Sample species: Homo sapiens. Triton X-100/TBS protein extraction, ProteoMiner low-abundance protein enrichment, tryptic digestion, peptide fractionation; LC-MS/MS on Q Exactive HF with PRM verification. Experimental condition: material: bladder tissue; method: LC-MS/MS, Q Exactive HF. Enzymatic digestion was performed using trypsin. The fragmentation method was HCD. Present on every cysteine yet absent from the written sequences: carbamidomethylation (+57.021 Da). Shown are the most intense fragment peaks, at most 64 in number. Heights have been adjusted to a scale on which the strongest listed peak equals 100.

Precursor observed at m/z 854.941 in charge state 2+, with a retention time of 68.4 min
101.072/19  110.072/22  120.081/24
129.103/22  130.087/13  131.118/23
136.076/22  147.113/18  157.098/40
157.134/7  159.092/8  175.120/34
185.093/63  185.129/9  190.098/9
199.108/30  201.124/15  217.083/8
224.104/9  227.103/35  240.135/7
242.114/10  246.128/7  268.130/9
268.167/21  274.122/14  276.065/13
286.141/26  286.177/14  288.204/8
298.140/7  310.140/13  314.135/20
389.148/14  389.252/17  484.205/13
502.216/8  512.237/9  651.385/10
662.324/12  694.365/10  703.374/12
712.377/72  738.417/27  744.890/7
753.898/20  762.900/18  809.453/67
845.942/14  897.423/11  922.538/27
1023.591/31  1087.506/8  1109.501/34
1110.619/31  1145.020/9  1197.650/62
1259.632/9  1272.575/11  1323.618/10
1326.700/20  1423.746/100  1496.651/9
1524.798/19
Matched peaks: 136.076 immonium Y; 157.098 a2+; 157.134 int(IA-CO); 175.120 y1+; 185.093 b2+; 185.129 int(IA); 199.108 int(PT); 201.124 int(VT); 217.083 int(ES); 227.103 int(PE); 268.130 b3-H2O+; 268.167 int(TIA-H2O); 286.141 b3+; 286.177 int(TIA); 288.204 y2+; 314.135 int(PES); 389.252 y3+; 502.216 int(PESST); 512.237 b5+; 651.385 y5+; 703.374 y13-H2O++; 712.377 y13++; 738.417 y6+; 753.898 y14-H2O++; 762.900 y14++; 809.453 y7+; 845.942 prec-H2O++; 922.538 y8+; 1023.591 y9+; 1110.619 y10+; 1197.650 y11+; 1326.700 y12+; 1423.746 y13+; 1524.798 y14+
Peptide: SPTPESSTIASYVTLR
Match probability: 99%
Modifications: none | Chemical formula: C74H121N19O27 | Calculated mass: 1707.8679 Da | Source protein: Pleckstrin homology domain-containing family A member 5 (PLEKHA5, Q9HAU0) | Location: 855-870 | Observed mass: 1707.867 Da